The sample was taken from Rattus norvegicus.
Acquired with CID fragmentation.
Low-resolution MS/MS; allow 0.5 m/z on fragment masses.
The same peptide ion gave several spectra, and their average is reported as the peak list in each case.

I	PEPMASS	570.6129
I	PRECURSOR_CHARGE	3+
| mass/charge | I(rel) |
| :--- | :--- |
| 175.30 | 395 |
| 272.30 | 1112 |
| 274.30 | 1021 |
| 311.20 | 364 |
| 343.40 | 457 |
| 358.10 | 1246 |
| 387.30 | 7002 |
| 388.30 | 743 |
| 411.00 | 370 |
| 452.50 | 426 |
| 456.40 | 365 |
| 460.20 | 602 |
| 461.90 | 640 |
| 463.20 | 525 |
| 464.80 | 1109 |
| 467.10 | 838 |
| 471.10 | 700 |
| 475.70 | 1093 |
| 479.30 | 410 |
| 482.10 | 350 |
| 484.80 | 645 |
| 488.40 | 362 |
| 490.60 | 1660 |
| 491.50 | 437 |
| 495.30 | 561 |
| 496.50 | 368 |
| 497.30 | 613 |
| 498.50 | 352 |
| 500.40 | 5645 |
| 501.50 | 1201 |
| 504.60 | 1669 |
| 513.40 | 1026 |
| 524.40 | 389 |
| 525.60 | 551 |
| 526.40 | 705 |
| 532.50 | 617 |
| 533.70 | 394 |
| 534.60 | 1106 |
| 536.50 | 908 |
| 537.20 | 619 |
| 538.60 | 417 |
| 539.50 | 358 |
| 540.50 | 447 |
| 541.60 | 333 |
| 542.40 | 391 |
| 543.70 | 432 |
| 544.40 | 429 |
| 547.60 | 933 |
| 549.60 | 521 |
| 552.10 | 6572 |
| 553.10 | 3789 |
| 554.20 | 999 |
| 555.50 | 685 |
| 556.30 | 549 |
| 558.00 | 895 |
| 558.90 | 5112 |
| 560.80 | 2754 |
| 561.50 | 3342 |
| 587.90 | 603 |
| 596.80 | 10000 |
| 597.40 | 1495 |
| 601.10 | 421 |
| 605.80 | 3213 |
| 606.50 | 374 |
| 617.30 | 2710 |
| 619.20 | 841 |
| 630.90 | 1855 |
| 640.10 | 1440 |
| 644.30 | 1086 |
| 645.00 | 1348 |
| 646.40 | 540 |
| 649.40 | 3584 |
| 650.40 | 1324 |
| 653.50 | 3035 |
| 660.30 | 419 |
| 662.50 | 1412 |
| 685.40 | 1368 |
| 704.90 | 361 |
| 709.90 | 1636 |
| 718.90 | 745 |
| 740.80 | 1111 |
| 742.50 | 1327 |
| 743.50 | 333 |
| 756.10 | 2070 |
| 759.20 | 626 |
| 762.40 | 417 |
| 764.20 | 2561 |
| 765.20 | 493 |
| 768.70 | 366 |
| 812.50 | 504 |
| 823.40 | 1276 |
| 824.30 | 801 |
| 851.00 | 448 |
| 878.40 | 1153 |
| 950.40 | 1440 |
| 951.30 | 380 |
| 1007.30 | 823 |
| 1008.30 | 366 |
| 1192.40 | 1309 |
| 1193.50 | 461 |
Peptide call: EGAEHEEWGNAILVR
Match confidence: 0.99
Mods: none; Formula: C74H112N22O25; Protein: Peptidylglycine alpha-amidating monooxygenase (Pam, P14925); Protein's organism: Rattus norvegicus; Order taken from the database: E1-G2, A3-E7, N10-A11
Explained peaks: {"y1": 175.30, "y2": 274.30, "y3": 387.30, "y3 iso1": 388.30, "y8^2": 464.80, "b8-H2O^2": 475.70, "b8^2": 484.80, "y4": 500.40, "y4 iso1": 501.50, "b9^2": 513.40, "b10-H2O^2": 561.50, "b11-H2O^2": 596.80, "b11^2": 605.80, "b12-H2O^2 or y11-H2O^2": 653.50, "y11^2 or b12^2": 662.50, "y6": 685.40, "b13-H2O^2": 709.90, "y7": 742.50, "y7 iso1": 743.50, "y13^2": 762.40, "b8-H2O": 950.40, "b8-H2O iso1": 951.30}